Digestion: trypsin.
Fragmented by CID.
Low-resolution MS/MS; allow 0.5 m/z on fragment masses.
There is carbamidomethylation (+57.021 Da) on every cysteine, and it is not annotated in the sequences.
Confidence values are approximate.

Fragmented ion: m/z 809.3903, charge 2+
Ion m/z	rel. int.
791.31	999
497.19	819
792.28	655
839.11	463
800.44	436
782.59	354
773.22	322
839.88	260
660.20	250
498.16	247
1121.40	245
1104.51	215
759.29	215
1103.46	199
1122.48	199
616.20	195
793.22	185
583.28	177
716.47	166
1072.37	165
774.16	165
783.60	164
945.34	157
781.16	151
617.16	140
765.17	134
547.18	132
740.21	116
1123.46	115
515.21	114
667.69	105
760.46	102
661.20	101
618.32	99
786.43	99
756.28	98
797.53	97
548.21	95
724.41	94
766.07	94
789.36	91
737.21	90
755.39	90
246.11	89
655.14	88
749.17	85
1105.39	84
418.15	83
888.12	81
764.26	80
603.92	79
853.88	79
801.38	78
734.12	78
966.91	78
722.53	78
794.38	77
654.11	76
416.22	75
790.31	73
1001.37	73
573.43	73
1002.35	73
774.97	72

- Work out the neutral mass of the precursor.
  First m/z − 1.00728, then × 2: 1616.766 Da.

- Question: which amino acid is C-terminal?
  R, arginine.

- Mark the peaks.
  246.11 [y(2)], 416.22 [b(4)], 418.15 [y(4)], 497.19 [b(5)-H2O], 515.21 [b(5)], 547.18 [y(5)], 660.20 [y(6)], 661.20 [y(6) isotope], 716.47 [y(13)^2+], 759.29 [y(7)], 760.46 [y(7) isotope], 800.44 [precursor-H2O^2+], 888.12 [y(8)], 1103.46 [y(10)]

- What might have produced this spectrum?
  SVNDVNTEVIEGDAR
Match confidence: 0.98